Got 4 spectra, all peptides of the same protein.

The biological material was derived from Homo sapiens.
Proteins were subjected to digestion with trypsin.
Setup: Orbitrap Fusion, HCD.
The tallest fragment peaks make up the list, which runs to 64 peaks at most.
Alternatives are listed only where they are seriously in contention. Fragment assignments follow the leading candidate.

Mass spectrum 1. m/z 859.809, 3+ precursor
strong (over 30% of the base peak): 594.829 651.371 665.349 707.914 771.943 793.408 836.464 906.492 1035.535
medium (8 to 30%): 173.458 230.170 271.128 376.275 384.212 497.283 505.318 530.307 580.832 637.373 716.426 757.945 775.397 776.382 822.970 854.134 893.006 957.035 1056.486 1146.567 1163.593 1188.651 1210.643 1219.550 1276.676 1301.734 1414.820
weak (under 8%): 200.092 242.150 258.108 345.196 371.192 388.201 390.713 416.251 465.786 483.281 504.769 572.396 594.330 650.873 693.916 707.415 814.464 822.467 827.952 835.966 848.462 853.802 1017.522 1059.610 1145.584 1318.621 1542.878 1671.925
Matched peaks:
- b7++, 651.37
- b10++, 836.46
- b6++, 594.83
- y4, 793.41
- b8++, 707.91
- b9++, 771.94
- y3, 665.35
- y5, 906.49
- y6, 1035.54
- y7, 1163.59
- y1, 376.28
- p-NH3+++, 854.13
- y2, 505.32
- b7, 1301.73
- b6, 1188.65
- b8, 1414.82
- y4-NH3, 776.38
- intact tag, 230.17
- b5++, 530.31
- b11++, 893.01
- y8, 1276.68
- y7-NH3, 1146.57
- b12++, 957.04
- y4-H2O, 775.40
- b5, 1059.61
- b10-NH3++, 827.95
- b1, 345.20
- b3++, 416.25
- y4-H2O++, 388.20
- b10, 1671.93
- int(LQE), 371.19
- b4++, 465.79
- int(QE), 258.11
- p-H2O+++, 853.80
- b9, 1542.88
- y7-H2O, 1145.58
- y6-H2O, 1017.52
- b3-NH3, 814.46
- int(LQ), 242.15
Match: [+229.1629]-DK[+229.1629]EVEELLQEIQC[+57.0215]EK[+229.1629] (secure)

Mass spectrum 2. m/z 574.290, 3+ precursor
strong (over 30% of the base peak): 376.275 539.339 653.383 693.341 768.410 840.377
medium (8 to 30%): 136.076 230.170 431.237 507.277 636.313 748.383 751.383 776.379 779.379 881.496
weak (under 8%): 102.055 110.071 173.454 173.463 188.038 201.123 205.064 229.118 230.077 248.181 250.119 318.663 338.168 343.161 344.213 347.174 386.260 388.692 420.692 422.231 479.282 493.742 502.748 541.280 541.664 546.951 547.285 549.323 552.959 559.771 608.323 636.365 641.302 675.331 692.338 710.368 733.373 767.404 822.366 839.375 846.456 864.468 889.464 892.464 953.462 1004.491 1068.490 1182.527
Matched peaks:
- b4, 693.34
- b5, 840.38
- y1, 376.28
- y3, 653.38
- y4, 768.41
- y2, 539.34
- y4-NH3, 751.38
- b3, 636.31
- b5-CH4SO, 776.38
- b2, 507.28
- intact tag, 230.17
- Imm-Y, 136.08
- y5, 881.50
- b1, 344.21
- b4-H2O, 675.33
- y5-NH3, 864.47
- b5-H2O, 822.37
- b7-CH4SO, 1004.49
- int(ID), 229.12
- int(GM[+15.9949]), 205.06
- a3, 608.32
- a2, 479.28
- b6, 953.46
- Imm-E, 102.06
- int(DN), 230.08
- p-CH4SO+++, 552.96
- b7, 1068.49
- b8, 1182.53
- int(IDN), 343.16
- b6-CH4SO, 889.46
- int(ID-CO), 201.12
Match: [+229.1629]-NYEGM[+15.9949]IDNYK[+229.1629] (secure)

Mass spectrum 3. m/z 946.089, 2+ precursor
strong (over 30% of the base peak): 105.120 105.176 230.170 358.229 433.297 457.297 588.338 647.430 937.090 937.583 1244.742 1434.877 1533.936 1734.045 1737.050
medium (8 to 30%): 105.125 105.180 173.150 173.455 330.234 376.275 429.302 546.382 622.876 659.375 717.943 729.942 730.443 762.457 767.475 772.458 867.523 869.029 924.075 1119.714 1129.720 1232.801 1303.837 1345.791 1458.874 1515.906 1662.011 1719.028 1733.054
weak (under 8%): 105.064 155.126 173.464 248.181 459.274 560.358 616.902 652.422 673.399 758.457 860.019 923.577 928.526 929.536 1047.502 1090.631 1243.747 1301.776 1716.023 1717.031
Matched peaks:
- intact tag, 230.17
- y4, 647.43
- b7, 1244.74
- b1, 358.23
- b2, 457.30
- y2, 433.30
- b3, 588.34
- y9, 1434.88
- y10, 1533.94
- b4, 659.38
- y8, 1303.84
- y5, 762.46
- y6, 1119.71
- y1, 376.28
- y7, 1232.80
- b7++, 622.88
- b5, 772.46
- y10++, 767.48
- b9, 1458.87
- b6, 1129.72
- b8, 1345.79
- a1, 330.23
- y9++, 717.94
- y3, 546.38
- b10, 1515.91
- a2, 429.30
- b9++ iso1, 730.44
- b9++, 729.94
- y8++, 652.42
- b8++, 673.40
- y7++, 616.90
- y6++, 560.36
- b10++, 758.46
Match: [+229.1629]-QVMALK[+229.1629]DTIGK[+229.1629] (secure)

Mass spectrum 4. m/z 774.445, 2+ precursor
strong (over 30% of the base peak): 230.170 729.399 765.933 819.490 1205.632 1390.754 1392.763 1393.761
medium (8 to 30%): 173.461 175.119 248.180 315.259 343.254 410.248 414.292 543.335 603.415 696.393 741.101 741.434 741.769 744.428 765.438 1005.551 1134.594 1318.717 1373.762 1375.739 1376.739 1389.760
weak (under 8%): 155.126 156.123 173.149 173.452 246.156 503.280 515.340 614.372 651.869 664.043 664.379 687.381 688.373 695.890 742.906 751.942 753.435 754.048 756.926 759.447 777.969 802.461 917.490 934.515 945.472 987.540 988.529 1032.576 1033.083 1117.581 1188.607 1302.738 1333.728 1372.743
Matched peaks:
- p-NH3++, 765.93
- y5, 819.49
- b5, 729.40
- y9, 1205.63
- intact tag, 230.17
- p-H2O++, 765.44
- b1, 343.25
- y8, 1134.59
- y7, 1005.55
- b3, 543.34
- y1, 175.12
- b2, 414.29
- a1, 315.26
- y3, 603.42
- b9, 1373.76
- y5++, 410.25
- b7, 945.47
- y6, 934.52
- b8, 1302.74
- y5-NH3, 802.46
- y6-NH3, 917.49
- b4, 614.37
- y9-NH3, 1188.61
- y7-NH3, 988.53
- y2, 246.16
- y7++, 503.28
- b9++, 687.38
- b8++, 651.87
- y7-H2O, 987.54
- a3, 515.34
Match: [+229.1629]-LAEADSEK[+229.1629]AR (secure)

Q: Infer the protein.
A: Outer dense fiber protein 2 (ODF2, Q5BJF6).

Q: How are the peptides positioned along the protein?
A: QVMALKDTIGK (224-234), LAEADSEKAR (297-306), DKEVEELLQEIQCEK (315-329), NYEGMIDNYK (538-547).

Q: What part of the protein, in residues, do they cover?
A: Covered residues: 46/829 (6%).